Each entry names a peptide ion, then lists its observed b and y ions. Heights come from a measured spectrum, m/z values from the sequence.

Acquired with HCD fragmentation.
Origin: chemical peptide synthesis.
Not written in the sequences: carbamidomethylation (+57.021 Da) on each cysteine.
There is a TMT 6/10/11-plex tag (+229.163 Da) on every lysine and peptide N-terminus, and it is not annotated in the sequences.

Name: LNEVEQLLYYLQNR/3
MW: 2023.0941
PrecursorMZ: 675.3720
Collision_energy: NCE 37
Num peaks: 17
175.119 14 y1
289.162 7 y2
343.254 6 b1
417.220 15 y3
457.297 9 b2
530.305 32 y4
586.340 79 b3
685.408 69 b4
693.368 60 y5
814.451 48 b5
856.431 100 y6
942.509 87 b6
969.515 51 y7
1055.593 27 b7
1082.599 13 y8
1168.677 7 b8
1210.658 5 y9

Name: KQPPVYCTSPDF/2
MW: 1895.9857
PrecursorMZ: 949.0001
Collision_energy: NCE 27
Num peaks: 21
281.113 6 y2
378.166 64 y3
465.198 16 y4
566.246 2 y5
586.366 14 b6^2
587.428 14 b1
666.381 24 b7^2
715.487 36 b2
716.905 37 b8^2
726.276 4 y6
760.421 100 b9^2
812.539 2 b3
866.461 50 b11^2
889.340 4 y7
1008.661 13 b5
1085.461 1 y9
1171.724 10 b6
1182.514 14 y10
1331.755 5 b7
1432.802 5 b8
1519.834 13 b9

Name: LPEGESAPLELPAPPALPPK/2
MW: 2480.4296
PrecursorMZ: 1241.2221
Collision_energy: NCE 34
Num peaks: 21
343.254 14 b1
376.276 25 y1
473.328 7 y2
570.381 100 y3
626.371 1 b4
683.465 8 y4
755.414 6 b5
842.446 6 b6
851.555 3 y6
913.483 21 b7
948.608 24 y7
1070.099 1 y19^2
1116.698 9 y9
1123.620 3 b9
1229.782 2 y10
1252.662 15 b10
1365.746 21 b11
1462.799 1 b12
1533.836 11 b13
1568.961 2 y13
1912.063 2 b17

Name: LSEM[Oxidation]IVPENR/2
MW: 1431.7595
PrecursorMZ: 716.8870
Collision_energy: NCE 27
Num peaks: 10
175.119 22 y1
289.162 100 y2
343.254 33 b1
515.257 44 y4
559.329 22 b3
706.364 11 b4
819.448 11 b5
918.517 44 b6
1090.520 11 y9
1144.612 22 b8

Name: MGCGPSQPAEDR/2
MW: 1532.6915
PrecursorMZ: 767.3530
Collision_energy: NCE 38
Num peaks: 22
175.119 100 y1
290.146 52 y2
361.211 39 b1
401.688 1 y7^2
418.232 17 b2
419.188 4 y3
490.226 2 y4
578.263 25 b3
587.278 35 y5
635.284 33 b4
715.337 5 y6
732.337 3 b5
802.369 4 y7
819.369 16 b6
899.422 13 y8
947.428 47 b7
956.443 17 y9
1115.517 5 b9
1116.474 7 y10
1173.495 24 y11
1244.560 6 b10
1359.587 13 b11

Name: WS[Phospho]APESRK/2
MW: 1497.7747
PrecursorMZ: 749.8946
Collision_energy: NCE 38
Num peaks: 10
376.276 100 y1
416.250 83 b1
423.256 20 y5^2
458.774 44 y6^2
532.377 5 y2
583.248 6 b2
619.409 100 y3
845.504 62 y5
880.380 6 b5
916.541 53 y6

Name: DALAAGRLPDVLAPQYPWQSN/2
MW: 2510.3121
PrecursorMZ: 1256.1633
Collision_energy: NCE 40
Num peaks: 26
133.061 10 y1
345.197 72 b1
348.151 15 y3
416.234 50 b2
529.318 51 b3
534.231 4 y4
600.355 47 b4
605.343 100 b10^2
631.283 31 y5
654.877 35 b11^2
671.393 26 b5
711.419 56 b12^2
728.414 11 b6
746.938 77 b13^2
794.347 8 y6
795.464 15 b14^2
859.494 56 b15^2
884.515 25 b7
941.025 11 b16^2
997.599 7 b8
1019.458 3 y8
1209.679 61 b10
1308.747 12 b11
1421.831 11 b12
1492.869 18 b13
1717.980 5 b15

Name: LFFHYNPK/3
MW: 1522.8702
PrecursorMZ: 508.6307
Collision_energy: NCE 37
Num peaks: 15
237.168 10 y2^2
343.254 12 b1
376.276 29 y1
387.729 30 b4^2
469.260 1 b5^2
473.328 93 y2
490.323 48 b2
526.282 7 b6^2
587.371 18 y3
637.391 100 b3
750.435 12 y4
774.450 19 b4
887.494 1 y5
937.513 1 b5
1051.556 2 b6

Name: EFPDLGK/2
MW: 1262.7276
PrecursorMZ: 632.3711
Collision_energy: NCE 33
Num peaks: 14
359.213 100 b1
376.276 18 y1
379.734 6 y5^2
433.297 24 y2
453.268 6 y6^2
506.281 61 b2
546.381 61 y3
603.334 4 b3
661.408 7 y4
718.361 33 b4
758.461 46 y5
831.445 5 b5
888.466 2 b6
905.529 16 y6